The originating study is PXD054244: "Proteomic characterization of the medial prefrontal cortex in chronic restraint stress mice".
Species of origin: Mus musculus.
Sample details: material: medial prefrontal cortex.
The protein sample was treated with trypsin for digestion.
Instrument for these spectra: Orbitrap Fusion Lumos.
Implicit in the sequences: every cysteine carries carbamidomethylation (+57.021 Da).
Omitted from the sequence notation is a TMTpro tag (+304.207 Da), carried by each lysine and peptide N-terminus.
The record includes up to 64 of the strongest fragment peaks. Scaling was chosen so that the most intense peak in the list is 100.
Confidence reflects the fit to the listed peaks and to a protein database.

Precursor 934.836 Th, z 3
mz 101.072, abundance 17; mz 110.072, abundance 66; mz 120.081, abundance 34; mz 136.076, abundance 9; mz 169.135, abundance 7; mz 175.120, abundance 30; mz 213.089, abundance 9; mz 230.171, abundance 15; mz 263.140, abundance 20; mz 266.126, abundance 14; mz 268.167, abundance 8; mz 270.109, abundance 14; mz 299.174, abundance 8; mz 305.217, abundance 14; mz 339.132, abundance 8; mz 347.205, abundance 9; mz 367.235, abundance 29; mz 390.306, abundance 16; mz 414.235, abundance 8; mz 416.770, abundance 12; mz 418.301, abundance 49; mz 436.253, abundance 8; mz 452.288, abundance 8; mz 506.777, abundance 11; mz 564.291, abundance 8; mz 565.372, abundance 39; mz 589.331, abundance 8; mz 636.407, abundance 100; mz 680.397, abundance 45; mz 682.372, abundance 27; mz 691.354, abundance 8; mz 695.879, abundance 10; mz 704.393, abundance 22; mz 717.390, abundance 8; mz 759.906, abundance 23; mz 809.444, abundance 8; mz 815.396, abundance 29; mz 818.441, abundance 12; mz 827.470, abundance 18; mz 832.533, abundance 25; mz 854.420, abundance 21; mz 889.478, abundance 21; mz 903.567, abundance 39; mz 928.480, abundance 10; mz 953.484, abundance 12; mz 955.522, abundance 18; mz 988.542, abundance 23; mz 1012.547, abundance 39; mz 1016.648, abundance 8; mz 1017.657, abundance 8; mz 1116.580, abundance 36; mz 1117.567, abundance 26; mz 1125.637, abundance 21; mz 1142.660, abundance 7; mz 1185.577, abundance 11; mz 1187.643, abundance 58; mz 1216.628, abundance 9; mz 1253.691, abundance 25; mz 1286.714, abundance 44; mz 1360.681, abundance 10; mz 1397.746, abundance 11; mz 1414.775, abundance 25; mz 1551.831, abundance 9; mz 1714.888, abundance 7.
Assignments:
imm(F): 120.08
imm(Y): 136.08
y1: 175.12
int APV: 268.17
int GPD: 270.11
cleaved tag: 305.22
a1: 390.31
b1: 418.30
int PVALA: 452.29
b2: 565.37
b3: 636.41
y5: 682.37
b5: 832.53
y7: 854.42
b6: 903.57
y8: 953.48
b7: 1016.65
b7 isotope: 1017.66
Peptide: LFAPVALASGPDGSVYVGDFNFVR [0.90]
Share of listed intensity explained: 35%
Backbone bonds with an ion: 10 of 23
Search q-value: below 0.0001